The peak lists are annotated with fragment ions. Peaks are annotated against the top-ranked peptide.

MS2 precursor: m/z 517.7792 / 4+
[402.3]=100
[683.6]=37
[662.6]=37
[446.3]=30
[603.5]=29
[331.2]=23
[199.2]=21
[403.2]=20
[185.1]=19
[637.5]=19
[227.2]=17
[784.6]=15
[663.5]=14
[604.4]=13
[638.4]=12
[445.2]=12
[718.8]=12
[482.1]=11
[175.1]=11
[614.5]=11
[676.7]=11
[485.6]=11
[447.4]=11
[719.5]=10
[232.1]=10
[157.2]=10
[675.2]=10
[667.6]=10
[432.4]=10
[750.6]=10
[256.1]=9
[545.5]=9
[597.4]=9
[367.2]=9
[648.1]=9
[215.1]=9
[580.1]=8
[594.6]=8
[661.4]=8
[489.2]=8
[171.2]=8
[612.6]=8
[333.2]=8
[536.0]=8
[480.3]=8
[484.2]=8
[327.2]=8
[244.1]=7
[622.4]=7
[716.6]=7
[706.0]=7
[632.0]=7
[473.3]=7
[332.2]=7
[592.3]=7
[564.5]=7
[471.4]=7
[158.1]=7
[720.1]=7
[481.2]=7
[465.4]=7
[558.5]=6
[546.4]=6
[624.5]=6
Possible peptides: no reliable match
Measured neutral mass: 2067.088 Da

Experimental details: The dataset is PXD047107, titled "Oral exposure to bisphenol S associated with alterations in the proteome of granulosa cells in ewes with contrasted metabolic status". The sample material stems from Ovis aries. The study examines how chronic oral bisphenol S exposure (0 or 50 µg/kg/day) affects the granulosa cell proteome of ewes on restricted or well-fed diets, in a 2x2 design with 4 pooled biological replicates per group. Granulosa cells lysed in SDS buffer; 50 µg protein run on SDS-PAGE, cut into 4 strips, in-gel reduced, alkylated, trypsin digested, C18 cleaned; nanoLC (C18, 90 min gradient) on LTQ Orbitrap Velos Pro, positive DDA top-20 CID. Recorded for this sample: strain: Ile-de-France; material: granulosa cells from preovulatory follicles; fraction: gel band 3. The sample was digested using trypsin. Data acquired on LTQ Orbitrap Velos. Low-resolution MS/MS; allow 0.5 m/z on fragment masses.